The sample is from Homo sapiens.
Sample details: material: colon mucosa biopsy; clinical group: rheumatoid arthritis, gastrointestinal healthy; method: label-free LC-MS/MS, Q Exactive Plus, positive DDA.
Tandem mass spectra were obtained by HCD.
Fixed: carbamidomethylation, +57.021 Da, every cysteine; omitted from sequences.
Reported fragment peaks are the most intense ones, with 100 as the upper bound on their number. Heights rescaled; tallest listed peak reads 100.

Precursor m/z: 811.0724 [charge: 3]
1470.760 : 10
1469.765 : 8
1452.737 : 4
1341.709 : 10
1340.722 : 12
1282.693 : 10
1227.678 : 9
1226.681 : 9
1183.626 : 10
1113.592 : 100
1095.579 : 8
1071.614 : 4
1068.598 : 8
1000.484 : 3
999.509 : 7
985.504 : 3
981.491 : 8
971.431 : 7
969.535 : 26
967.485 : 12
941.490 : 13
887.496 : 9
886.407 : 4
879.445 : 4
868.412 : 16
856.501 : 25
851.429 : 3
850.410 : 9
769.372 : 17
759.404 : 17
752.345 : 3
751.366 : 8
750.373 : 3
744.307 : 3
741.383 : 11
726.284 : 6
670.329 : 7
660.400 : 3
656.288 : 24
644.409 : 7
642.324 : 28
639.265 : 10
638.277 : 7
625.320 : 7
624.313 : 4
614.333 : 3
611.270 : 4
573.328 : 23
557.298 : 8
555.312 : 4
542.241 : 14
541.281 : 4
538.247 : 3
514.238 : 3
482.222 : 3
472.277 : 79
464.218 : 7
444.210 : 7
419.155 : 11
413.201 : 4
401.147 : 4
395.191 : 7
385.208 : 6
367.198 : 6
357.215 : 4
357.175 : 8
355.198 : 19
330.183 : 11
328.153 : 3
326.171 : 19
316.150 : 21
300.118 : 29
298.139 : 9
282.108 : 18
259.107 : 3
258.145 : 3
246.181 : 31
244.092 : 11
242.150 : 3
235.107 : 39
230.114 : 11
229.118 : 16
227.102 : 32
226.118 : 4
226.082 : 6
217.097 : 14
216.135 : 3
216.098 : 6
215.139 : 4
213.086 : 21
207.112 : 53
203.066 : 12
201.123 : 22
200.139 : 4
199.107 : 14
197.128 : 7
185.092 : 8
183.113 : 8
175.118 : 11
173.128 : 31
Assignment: FSIDSPDSLENIPEKWTPEVK (prob. 0.99)
PTMs: none
Share of listed intensity explained: 54%
Backbone bonds with an ion: 11 of 20
Precursor neutral mass: 2430.195 Da
Peak assignments: 246.181 is y2, 472.277 is y4, 573.328 is y5, 759.404 is y6, 887.496 is y7, 1113.592 is y9, 557.298 is y9²⁺, 1226.681 is y10, 1340.722 is y11, 1469.765 is y12, 941.490 is y16²⁺, 235.107 is b2, 357.215 is y3-H2O, 555.312 is y5-H2O, 741.383 is y6-H2O, 999.509 is y8-NH3, 1095.579 is y9-H2O, 1452.737 is y12-NH3, 217.097 is b2-H2O, 330.183 is b3-H2O, 207.112 is a2, 282.108 is DSP-H2O internal, 298.139 is SID-H2O internal, 300.118 is DSP internal, 316.150 is SID internal, 326.171 is PEV internal, 328.153 is TPE internal, 355.198 is PEK internal, 357.175 is LEN internal, 413.201 is IDSP internal, 444.210 is SLEN internal, 642.324 is PEKWT internal, 656.288 is PDSLEN internal, 1227.678 is y10 13C, 1470.760 is y12 13C